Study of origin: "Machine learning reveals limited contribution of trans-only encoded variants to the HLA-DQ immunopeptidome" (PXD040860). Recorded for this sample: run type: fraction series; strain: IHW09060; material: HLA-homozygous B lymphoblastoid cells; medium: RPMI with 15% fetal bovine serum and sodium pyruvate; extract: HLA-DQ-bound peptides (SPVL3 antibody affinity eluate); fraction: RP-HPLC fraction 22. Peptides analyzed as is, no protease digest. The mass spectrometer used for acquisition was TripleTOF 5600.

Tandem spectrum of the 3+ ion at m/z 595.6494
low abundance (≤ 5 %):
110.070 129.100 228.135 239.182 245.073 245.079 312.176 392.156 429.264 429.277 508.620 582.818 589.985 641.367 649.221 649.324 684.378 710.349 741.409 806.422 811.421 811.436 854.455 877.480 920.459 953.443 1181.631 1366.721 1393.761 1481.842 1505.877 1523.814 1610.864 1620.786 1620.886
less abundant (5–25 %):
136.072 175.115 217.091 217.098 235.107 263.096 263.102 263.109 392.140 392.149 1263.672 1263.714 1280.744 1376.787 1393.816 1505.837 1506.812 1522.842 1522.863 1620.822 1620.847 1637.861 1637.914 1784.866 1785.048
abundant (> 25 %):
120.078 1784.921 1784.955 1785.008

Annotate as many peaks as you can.
175.115: y1, 312.176: y2, 1181.631: y9, 1280.744: y10, 1393.816: y11, 1522.842: y12, 1637.861: y13, 263.102: b2, 392.149: b3, 1610.864: b13, 710.349: y5-NH3, 582.818: y9-NH3++, 1263.672: y10-NH3, 1376.787: y11-NH3, 1505.837: y12-NH3, 1620.847: y13-NH3, 235.107: a2, 589.985: prec-NH3+++, 1784.921: prec, 110.070: imm(H), 120.078: imm(F)

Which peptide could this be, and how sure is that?
FDEIVNIARQMRHR - very strong, 99%

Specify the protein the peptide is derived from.
Large ribosomal subunit protein uL11 (RPL12, P30050), residues 106 to 119.

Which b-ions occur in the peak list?
b2, b3 and b13.